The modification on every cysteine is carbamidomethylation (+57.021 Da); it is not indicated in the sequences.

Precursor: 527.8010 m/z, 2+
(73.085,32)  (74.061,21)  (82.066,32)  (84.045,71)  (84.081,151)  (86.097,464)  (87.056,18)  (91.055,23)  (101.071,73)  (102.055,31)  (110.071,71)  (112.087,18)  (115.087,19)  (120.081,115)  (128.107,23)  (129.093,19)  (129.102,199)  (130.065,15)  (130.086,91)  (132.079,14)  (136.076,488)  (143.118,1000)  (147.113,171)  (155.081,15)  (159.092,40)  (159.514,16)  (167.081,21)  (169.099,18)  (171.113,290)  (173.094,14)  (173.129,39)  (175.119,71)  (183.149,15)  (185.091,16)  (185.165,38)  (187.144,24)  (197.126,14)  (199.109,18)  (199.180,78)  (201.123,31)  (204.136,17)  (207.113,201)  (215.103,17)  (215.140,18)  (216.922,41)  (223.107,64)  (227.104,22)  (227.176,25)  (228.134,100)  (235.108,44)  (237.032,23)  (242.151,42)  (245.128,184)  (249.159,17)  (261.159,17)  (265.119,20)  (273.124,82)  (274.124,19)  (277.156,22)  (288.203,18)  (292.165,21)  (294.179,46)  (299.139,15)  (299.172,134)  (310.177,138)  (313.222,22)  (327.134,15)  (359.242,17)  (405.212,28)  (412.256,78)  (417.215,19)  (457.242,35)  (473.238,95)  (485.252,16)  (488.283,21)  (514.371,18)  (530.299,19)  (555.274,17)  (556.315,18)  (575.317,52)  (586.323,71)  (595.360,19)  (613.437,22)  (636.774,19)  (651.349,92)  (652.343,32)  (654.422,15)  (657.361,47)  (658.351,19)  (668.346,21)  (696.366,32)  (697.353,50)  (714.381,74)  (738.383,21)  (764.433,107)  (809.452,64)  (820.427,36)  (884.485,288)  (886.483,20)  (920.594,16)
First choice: AVGLQLYYK, very high
Mods: none
Molecular formula: C51H79N11O13
Mass error: +1.5 ppm
Matched intensity: 62%
Cleavages seen: 7 of 8
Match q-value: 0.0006
Protein: Serpin B10 (SERPINB10, P48595)
Location: 236-244
Residues the ladder does not order: A1-V2
Interpreted peaks: 84.05 is Imm-Q-NH3, 84.08 is Imm-K-NH3, 86.10 is Imm-L/I, 101.07 is Imm-Q, 129.10 is y1-H2O, 130.09 is y1-NH3, 136.08 is Imm-Y, 143.12 is a2, 147.11 is y1, 171.11 is b2, 228.13 is b3, 242.15 is internal LQ, 249.16 is internal LY-CO, 277.16 is internal LY, 292.17 is y2-H2O, 299.14 is internal YY-CO, 299.17 is internal GLQ, 310.18 is y2, 327.13 is internal YY, 405.21 is internal QLY, 412.26 is internal GLQL, 473.24 is y3, 586.32 is y4, 697.35 is y5-NH3, 714.38 is y5, 884.49 is y7

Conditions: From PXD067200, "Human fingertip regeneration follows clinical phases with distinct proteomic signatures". The sample analysed here came from Homo sapiens. Human fingertip amputations were treated with a silicone finger cap with a reservoir from which wound fluid was collected at regular intervals during regeneration. Wound fluid proteomes were profiled by gel-based LC-MS/MS to characterize four clinically defined regeneration phases (coagulation, hypergranulation, proliferation, epithelialization). Each wound fluid sample was separated on a gel and cut into several regions that were measured separately. Sample details: material: wound fluid; clinical group: fingertip amputation wound; treatment: silicone finger cap. Digestion of the proteins employed trypsin. Source instrument: Q Exactive HF.